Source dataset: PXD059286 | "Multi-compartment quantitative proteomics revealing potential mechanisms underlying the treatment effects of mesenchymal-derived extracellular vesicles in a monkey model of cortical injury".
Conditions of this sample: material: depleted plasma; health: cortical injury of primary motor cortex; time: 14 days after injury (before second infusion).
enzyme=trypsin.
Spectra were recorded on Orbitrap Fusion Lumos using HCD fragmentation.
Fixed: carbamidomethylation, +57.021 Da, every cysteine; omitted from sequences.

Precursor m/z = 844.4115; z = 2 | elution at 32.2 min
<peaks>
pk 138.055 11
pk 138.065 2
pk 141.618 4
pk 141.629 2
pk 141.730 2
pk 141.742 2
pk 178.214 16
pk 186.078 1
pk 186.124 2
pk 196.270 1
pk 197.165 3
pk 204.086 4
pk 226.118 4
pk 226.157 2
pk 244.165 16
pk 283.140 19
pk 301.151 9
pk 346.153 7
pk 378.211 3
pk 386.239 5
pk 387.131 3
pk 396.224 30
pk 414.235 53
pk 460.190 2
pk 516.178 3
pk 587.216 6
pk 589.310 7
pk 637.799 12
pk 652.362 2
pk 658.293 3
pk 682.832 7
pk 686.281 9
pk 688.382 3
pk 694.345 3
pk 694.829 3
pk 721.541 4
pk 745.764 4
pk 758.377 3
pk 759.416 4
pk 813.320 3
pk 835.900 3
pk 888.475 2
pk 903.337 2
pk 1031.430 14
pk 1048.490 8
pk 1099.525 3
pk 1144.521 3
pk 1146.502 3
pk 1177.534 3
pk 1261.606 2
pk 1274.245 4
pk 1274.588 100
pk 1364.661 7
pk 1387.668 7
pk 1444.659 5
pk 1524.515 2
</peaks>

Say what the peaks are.
y2 +PK 244.165
y5 +CGK 589.310
y6 +V 688.382
y7 +A 759.416
y8 +E 888.475
y9 +C 1048.490
y10 +E 1177.534
y11 +P 1274.588
y11^2 637.799
y12 +L 1387.668
y12^2 694.345
y13^2 +K 758.377
b3 +GDK 301.151
b4 +L 414.235
b10 1099.525
b13 +CGK 1444.659
y2-H2O 226.157
b3-H2O 283.140
b4-H2O 396.224
a4 386.239
prec-NH3^2 835.900
internal GK 186.124
internal CGK 346.153
internal PEC 387.131
internal CEAV 460.190
internal PECE 516.178
internal PECEA 587.216
internal PECEAV 686.281

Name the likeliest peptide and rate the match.
- GDKLPECEAVCGKPK, 0.99

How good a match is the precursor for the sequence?
A theoretical m/z of 844.4107 puts the error at +0.9 ppm.

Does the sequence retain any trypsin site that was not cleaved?
The missed-cleavage count is 1, with no cut after K3.